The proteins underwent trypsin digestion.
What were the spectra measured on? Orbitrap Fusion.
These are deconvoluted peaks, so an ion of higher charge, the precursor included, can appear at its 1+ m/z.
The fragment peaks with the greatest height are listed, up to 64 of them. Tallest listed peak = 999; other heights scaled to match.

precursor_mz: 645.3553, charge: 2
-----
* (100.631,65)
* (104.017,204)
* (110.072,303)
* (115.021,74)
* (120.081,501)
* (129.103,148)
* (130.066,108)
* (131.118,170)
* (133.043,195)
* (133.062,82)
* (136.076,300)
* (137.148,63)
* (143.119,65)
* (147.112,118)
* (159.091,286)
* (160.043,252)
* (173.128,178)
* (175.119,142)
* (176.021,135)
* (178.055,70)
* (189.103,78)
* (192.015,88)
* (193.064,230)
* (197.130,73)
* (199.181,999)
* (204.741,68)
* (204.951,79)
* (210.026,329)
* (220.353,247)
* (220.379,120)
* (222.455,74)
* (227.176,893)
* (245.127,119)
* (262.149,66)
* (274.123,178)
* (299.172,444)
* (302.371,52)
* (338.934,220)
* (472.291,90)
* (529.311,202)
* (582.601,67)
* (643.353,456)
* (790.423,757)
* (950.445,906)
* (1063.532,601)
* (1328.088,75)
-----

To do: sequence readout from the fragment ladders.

Neutral mass 1288.696 Da (precursor m/z 645.3553, 2+).

y series, C-terminal residue first, counted from water plus a proton (19.018):
y1 175.119: +156.101 = R
y2 262.149: +87.030 = S
y4 472.291: +210.142 = a gap that could be L/I + P
y5 529.311: +57.020 = G
y6 643.353: +114.042 = N
y7 790.423: +147.070 = F
y8 950.445: +160.022 = C(+57.02)
y9 1063.532: +113.087 = L/I
Whole peptide (MH+) minus the last y ion: 226.17 = maybe L/I + L/I

So far the sequence reads [226.17]LC[Carbamidomethyl]FNG[210.142]SR, with masses in place of the unread parts. I and L are not distinguished.

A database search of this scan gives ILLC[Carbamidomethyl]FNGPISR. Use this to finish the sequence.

226.17 Da is IL, whose residues add up to 226.168.
210.142 Da is PI, whose residues add up to 210.137.
The whole peptide comes to 1288.696 Da, against 1288.696 measured.

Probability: 99%
Peak assignments: 120.081: Imm-F; 133.043: Imm-C(cam); 175.119: y1; 199.181: a2; 227.176: b2; 245.127: y2-NH3; 262.149: y2; 274.123: LC[Carbamidomethyl] internal; 472.291: y4; 529.311: y5; 643.353: y6; 790.423: y7; 950.445: y8; 1063.532: y9